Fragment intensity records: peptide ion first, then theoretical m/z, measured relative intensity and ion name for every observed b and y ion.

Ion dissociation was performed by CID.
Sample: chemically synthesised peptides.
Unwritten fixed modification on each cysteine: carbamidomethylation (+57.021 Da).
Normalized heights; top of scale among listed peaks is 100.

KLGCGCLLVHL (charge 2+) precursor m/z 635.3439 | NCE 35
242.186	3	b2
269.161	46	y2
299.208	1	b3
368.229	11	y3
451.733	1	b8^2+
459.238	3	b4
481.313	5	y4
486.244	3	y8^2+
501.267	2	b9^2+
514.754	2	y9^2+
516.260	2	b5
569.797	84	b10^2+
594.397	3	y5
676.291	2	b6
754.428	2	y6
789.375	7	b7
811.449	7	y7
902.459	22	b8
971.480	3	y8
1001.527	100	b9
1028.502	21	y9
1141.586	12	y10

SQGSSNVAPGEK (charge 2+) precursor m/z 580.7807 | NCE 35
216.098	22	b2
273.119	3	b3
333.177	3	y3
360.151	4	b4
430.230	100	y4
444.725	2	y9^2+
447.183	2	b5
473.235	3	y10^2+
501.267	51	y5
537.265	7	y11^2+
561.226	4	b6
600.335	6	y6
660.295	20	b7
714.378	29	y7
731.332	33	b8
801.410	15	y8
828.385	1	b9
885.406	2	b10
888.442	12	y9
945.464	91	y10
1014.449	4	b11

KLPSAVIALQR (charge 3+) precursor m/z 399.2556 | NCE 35
175.119	4	y1
208.634	4	y3^2+
242.186	2	b2
244.153	18	y4^2+
298.692	16	b6^2+
300.695	53	y5^2+
303.178	28	y2
350.229	5	y6^2+
355.234	78	b7^2+
390.753	100	b8^2+
416.262	71	y3
447.295	38	b9^2+
487.299	67	y4
497.308	18	b5
511.324	6	b10^2+
596.377	61	b6
600.383	20	y5
709.461	18	b7
780.498	6	b8